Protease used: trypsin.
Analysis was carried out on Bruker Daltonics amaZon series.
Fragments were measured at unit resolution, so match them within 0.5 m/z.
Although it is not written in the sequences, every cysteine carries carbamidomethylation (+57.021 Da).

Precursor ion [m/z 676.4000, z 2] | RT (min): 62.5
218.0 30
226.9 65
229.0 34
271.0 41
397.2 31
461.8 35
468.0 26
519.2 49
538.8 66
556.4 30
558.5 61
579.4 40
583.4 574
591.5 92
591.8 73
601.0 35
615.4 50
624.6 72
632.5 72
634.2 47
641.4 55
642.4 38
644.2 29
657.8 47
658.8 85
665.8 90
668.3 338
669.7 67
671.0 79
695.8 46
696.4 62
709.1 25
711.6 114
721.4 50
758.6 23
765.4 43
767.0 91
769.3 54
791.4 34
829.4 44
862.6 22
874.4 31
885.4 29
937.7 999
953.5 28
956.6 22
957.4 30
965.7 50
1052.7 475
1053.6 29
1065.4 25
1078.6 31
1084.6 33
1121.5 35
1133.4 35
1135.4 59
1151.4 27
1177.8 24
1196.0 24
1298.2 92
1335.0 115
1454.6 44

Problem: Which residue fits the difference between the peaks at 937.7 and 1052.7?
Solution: The observed gap, 115.0, agrees with the residue mass of aspartate (D), 115.0.

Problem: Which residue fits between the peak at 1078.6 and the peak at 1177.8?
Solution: Taking the difference yields 99.2, in agreement with valine (V), residue mass 99.1.

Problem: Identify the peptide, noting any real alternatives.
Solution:
1. GEIDPEKPVLVR - near certain, 98%

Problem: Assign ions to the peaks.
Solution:
397.2  b(4)-H2O
583.4  y(5)
641.4  b(6)
668.3  precursor-NH3++
711.6  y(6)
937.7  y(8)
1052.7  y(9)
1053.6  y(9) isotope
1078.6  b(10)
1177.8  b(11)

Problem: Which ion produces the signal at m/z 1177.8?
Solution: That peak, m/z 1177.8, is b(11): the first 11 residues (GEIDPEKPVLV), charge 1+.

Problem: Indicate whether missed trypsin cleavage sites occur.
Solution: There are none.

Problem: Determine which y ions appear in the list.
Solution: y5, y6, y8 and y9.

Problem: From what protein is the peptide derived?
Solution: Riboflavin biosynthesis protein RibBA (ribBA, A0A975BJ47), residues 243 to 254.